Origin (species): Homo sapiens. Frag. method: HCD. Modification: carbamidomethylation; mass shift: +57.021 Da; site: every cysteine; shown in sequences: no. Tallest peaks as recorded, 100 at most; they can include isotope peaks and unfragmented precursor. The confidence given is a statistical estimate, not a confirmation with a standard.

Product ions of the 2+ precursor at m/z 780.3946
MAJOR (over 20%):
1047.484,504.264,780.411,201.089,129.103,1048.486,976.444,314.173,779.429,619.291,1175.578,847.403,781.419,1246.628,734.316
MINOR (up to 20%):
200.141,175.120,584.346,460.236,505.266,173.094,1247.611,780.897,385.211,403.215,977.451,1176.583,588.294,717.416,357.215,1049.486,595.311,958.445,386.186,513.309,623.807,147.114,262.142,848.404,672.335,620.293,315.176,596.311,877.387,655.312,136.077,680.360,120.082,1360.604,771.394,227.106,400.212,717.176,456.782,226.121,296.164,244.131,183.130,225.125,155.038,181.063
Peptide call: AEIAKAELDDTPMR (confident, 99%)
Modifications: none; Elemental formula: C65H110N18O24S; Monoisotopic mass: 1558.7661 Da; Matched intensity: 70%; Bond coverage: 11 of 13; Protein match: Splicing factor, proline- and glutamine-rich (SFPQ, P23246); Location: 345-358; Protein's organism: Homo sapiens; Neutral mass: 1558.775 Da; Residues whose order the peaks leave open: A1-E2, P12-M13
Peak annotations:
175.120: y1
403.215: y3
504.264: y4
619.291: y5
734.316: y6
847.403: y7
976.444: y8
1047.484: y9
1175.578: y10
588.294: y10^2
1246.628: y11
623.807: y11^2
680.360: y12^2
201.089: b2
314.173: b3
385.211: b4
513.309: b5
584.346: b6
386.186: y3-17
958.445: y8-18
296.164: b3-18
173.094: a2
357.215: a4
771.394: p-18^2
200.141: internal AK
315.176: b3 M+1
505.266: y4 M+1
620.293: y5 M+1
848.404: y7 M+1
977.451: y8 M+1
1048.486: y9 M+1
1049.486: y9 M+2
1176.583: y10 M+1